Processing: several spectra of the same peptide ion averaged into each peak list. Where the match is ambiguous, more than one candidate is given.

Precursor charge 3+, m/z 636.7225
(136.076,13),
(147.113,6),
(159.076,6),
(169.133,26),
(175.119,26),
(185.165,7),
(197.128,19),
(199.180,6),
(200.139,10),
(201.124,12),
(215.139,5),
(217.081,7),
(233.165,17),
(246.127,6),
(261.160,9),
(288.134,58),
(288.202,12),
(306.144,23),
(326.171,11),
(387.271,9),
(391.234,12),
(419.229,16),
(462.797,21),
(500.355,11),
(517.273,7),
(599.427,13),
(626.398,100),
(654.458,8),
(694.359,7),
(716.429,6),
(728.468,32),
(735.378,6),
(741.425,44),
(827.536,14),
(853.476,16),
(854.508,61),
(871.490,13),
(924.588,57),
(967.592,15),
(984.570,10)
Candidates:
#1 KIQALTESLPVEVLLVR (99%)
Theoretical neutral mass: 1907.1455 Da | Matched intensity: 31% | Residues the ladder does not order: K1-S8, L15-V16
Ions assigned:
* 924.588 = y8
* 728.468 = y6
* 175.119 = y1
* 462.797 = y8++
* 853.476 = b8-H2O
* 827.536 = y7
* 871.490 = b8
* 599.427 = y5
* 326.171 = internal PVE
* 500.355 = y4
* 984.570 = b9
* 387.271 = y3

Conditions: The analysed material came from Escherichia coli. Frag. method: HCD.